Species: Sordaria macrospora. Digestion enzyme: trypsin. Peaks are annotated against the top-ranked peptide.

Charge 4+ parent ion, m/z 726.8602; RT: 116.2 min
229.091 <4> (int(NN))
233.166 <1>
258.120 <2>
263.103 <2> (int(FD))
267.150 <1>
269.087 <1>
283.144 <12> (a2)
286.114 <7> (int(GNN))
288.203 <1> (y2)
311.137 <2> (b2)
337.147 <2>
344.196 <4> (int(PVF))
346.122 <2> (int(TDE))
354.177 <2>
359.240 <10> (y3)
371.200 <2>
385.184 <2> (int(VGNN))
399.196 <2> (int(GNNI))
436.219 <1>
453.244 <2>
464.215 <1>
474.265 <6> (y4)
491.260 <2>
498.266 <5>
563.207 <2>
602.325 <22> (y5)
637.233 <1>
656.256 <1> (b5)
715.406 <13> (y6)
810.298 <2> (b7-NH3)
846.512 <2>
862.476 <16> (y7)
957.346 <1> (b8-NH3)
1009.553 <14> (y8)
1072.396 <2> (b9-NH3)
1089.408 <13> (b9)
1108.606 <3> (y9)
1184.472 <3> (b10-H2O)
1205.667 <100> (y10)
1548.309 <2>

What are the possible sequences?
FYTDEGNFDIVGNNIPVFFIQDAIR
Estimated confidence: 99%
Close rivals: none

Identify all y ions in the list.
y2, y3, y4, y5, y6, y7, y8, y9 and y10.